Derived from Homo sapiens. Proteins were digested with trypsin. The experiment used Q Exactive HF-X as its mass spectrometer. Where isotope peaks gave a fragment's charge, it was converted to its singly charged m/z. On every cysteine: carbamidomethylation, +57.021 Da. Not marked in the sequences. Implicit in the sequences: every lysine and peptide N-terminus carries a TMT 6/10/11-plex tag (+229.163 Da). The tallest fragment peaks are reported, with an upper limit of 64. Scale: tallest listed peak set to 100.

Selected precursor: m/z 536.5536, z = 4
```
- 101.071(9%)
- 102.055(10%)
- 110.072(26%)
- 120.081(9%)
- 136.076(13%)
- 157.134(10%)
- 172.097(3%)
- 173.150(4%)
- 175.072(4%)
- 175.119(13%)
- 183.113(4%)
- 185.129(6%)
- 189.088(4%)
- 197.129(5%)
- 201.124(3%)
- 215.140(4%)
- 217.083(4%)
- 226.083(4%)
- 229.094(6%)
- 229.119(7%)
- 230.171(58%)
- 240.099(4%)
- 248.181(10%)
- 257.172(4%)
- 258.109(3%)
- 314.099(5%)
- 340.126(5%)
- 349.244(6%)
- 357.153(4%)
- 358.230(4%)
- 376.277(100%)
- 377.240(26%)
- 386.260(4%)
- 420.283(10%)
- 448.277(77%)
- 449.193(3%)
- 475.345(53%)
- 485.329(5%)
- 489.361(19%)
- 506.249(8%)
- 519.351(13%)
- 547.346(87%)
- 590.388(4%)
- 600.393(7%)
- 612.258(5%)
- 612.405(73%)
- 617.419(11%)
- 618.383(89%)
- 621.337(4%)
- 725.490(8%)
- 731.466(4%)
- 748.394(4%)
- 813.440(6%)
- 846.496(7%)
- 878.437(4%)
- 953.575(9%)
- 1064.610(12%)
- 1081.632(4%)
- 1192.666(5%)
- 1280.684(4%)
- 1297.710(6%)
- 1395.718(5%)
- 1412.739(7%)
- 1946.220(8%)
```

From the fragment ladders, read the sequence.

The 4+ precursor ion, m/z 536.5536, has neutral mass 2142.185 Da.

y ions in order from the C-terminus, measured from water plus a proton (19.018):
y1 376.277: +357.259 = K(+229.16)
y2 475.345: +99.068 = V
y3 612.405: +137.060 = H
y4 725.490: +113.085 = L/I
y6 953.575: +228.085 = a gap, perhaps M + P, or N + N
y7 1081.632: +128.057 = Q
y9 1297.710: +216.078 = a gap, perhaps D + T, or E + S
y10 1412.739: +115.029 = D
What remains between the final y ion and the whole peptide (MH+)? 730.45 = a stretch that the mass alone does not identify

Take a proton (1.007) as the start and read the b series from the N-terminus:
b1 377.240: +376.233 = F with the terminal +229.16
b2 448.277: +71.037 = A
b3 547.346: +99.069 = V
b4 618.383: +71.037 = A
b5 731.466: +113.083 = L/I
b6 846.496: +115.030 = D

Together the steps give FAVALD{216.078}Q{228.085}LHVK, with each open stretch written as its mass. L is written for L/I.

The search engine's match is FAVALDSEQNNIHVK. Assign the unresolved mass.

- SE: calculated 216.075, observed 216.078
- NN: calculated 228.086, observed 228.085
The whole peptide comes to 2142.184 Da, against 2142.185 measured.

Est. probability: 99%
Explained peaks: y1 at 376.277 | y2 at 475.345 | y3 at 612.405 | y4 at 725.490 | y6 at 953.575 | y7 at 1081.632 | y9 at 1297.710 | y10 at 1412.739 | b1 at 377.240 | b2 at 448.277 | b3 at 547.346 | b4 at 618.383 | b5 at 731.466 | b6 at 846.496 | y7-NH3 at 1064.610 | y8-H2O at 1192.666 | y9-NH3 at 1280.684 | y10-NH3 at 1395.718 | a1 at 349.244 | a2 at 420.283 | a3 at 519.351 | a4 at 590.388 | int(AL-CO) at 157.134 | int(AL) at 185.129 | int(SE-CO) at 189.088 | int(LD-CO) at 201.124 | int(SE) at 217.083 | int(NN) at 229.094 | int(LD) at 229.119 | int(EQ-H2O) at 240.099 | int(EQ) at 258.109 | int(QNN) at 357.153 | immonium Q at 101.071 | immonium E at 102.055 | immonium H at 110.072 | immonium F at 120.081 | cleaved tag at 230.171